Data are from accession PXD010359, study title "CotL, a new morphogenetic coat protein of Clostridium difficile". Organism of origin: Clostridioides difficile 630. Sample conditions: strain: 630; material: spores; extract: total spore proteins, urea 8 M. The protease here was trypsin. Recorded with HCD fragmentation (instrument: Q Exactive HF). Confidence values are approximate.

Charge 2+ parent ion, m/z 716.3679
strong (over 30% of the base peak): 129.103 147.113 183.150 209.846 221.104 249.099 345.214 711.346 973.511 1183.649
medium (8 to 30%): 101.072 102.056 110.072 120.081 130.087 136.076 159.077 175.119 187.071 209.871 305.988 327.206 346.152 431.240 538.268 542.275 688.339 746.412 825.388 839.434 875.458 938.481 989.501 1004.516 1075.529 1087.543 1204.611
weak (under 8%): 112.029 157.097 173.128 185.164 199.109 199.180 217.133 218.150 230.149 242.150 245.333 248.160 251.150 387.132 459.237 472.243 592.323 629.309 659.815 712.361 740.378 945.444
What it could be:
#1 (pyro)-QHPITQWNVPTK (confidence 90%)
Elemental formula: C66H98N18O18; Monoisotopic mass: 1430.7306 Da; Precursor mass error: -6.6 ppm; Share of listed intensity explained: 55%; Cleavages seen: 7 of 11; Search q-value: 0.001; From protein: Hydrolase (CD630_20430, Q188B1); Position in protein: 167-178; Neutral mass: 1430.721 Da; Order not shown by the fragments: Q1-H2, T5-Q6, W7-V9
Ions assigned: Imm-Q 101.072 | Imm-H 110.072 | y1-H2O 129.103 | y1-NH3 130.087 | y1 147.113 | int PT 199.109 | a2 221.104 | y2-H2O 230.149 | y2 248.160 | b2 249.099 | y3-H2O 327.206 | y3 345.214 | b3 346.152 | a4 431.240 | b4 459.237 | b5-H2O 542.275 | y10++ 592.323 | b6 688.339 | int PITQWN 740.378 | y8 973.511 | b9 1087.543 | y10 1183.649